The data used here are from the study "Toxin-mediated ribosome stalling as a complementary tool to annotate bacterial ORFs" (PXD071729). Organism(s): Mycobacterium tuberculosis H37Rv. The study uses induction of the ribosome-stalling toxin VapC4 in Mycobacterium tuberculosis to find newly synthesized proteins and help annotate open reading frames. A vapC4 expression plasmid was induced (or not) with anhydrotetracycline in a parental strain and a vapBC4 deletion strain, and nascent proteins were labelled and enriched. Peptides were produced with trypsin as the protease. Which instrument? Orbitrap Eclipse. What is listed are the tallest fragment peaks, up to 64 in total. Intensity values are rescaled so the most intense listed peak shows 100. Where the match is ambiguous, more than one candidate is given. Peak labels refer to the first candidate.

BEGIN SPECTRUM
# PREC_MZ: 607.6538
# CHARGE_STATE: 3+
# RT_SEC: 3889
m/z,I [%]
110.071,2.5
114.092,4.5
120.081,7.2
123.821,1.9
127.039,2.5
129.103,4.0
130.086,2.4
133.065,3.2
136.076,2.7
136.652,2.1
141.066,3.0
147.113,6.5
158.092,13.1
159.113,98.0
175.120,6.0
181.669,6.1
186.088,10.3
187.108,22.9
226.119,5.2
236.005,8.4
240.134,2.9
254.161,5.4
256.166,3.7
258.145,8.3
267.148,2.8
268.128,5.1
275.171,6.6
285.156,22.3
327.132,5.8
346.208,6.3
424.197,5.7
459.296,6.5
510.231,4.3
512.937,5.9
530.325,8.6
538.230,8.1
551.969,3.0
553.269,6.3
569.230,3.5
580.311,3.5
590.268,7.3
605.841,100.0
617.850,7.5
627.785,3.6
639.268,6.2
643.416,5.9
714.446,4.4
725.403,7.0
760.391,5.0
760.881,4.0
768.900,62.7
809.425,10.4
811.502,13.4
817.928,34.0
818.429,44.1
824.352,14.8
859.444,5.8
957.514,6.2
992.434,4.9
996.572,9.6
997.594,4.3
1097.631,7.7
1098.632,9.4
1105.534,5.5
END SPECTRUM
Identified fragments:
- y1 +K, 147.113
- y2 +Q, 275.171
- y3 +A, 346.208
- y4 +L, 459.296
- y5 +A, 530.325
- y6 +L, 643.416
- y7 +A, 714.446
- y8 +P, 811.502
- y10 +GQ, 996.572
- y11 +T, 1097.631
- y12^2+ +H, 617.850
- y16^2+, 817.928
- b2 +SV, 187.108
- b3 +A, 258.145
- y1-H2O, 129.103
- y1-NH3, 130.086
- y16-NH3^2+, 809.425
- b3-H2O, 240.134
- b10-H2O, 992.434
- a2, 159.113
- ALA internal, 256.166
- HTGQ internal, 424.197
- immonium H, 110.071
- y16^2+ isotope, 818.429
- y11 isotope, 1098.632
Peptide: SVADDVHTGQPALALAQK
Probability: 99%
Alternative assignments: none close
PTMs: none | Molecular formula: C78H129N23O27 | Calculated monoisotopic mass: 1819.9428 Da | Mass error: -1.8 ppm | Intensity explained: 47% | Bonds covered: 13 of 17 | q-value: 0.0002 | Protein: Nucleoside triphosphate pyrophosphohydrolase (mazG, P96379) | Residues whose order the peaks leave open: S1-V2, D4-V6, G9-Q10